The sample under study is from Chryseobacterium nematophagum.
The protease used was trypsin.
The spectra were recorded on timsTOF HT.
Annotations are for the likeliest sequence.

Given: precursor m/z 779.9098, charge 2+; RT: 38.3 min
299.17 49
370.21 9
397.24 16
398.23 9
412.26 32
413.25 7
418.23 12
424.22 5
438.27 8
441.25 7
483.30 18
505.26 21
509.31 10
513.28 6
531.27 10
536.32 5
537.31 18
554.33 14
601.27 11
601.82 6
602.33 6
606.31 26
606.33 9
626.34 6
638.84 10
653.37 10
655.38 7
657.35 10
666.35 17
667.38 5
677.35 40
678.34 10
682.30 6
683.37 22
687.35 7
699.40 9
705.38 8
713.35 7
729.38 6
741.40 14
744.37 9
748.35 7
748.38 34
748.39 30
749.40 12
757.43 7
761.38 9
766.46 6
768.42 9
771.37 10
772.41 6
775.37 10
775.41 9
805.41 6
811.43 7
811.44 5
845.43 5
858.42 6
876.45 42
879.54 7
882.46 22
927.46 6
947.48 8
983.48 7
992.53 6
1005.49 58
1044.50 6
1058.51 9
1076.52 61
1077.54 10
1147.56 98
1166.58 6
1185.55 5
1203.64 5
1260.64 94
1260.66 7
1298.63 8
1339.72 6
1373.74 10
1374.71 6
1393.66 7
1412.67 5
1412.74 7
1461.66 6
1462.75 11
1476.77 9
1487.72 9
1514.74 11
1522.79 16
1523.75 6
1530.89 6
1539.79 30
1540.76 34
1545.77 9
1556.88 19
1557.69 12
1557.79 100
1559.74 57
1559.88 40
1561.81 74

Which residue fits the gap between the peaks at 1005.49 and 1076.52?
Difference 71.03, in line with alanine (A) (residue mass 71.04).

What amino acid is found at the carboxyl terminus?
Lysine, i.e. K.

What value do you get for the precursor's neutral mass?
The neutral mass is 1557.805 Da, from (m/z − 1.00728) × 2.

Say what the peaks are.
418.23: y4 | 505.26: y5 | 606.31: y6 | 677.35: y7 | 748.39: y8 | 876.45: y9 | 1005.49: y10 | 1076.52: y11 | 1147.56: y12 | 1260.64: y13 | 1373.74: y14 | 299.17: b3 | 412.26: b4 | 483.30: b5 | 554.33: b6 | 683.37: b7 | 811.43: b8 | 882.46: b9 | 858.42: y9-H2O | 1058.51: y11-H2O | 536.32: b6-H2O | 537.31: b6-NH3 | 666.35: b7-NH3 | 655.38: a7

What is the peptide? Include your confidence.
NAILAAEQAATSGVDK
Conf.: 0.99

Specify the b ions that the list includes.
b3, b4, b5, b6, b7, b8 and b9.

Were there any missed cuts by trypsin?
Missed sites: 0.

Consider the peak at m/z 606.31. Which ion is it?
The peak at m/z 606.31 is y6: the last 6 residues (TSGVDK), charge 1+.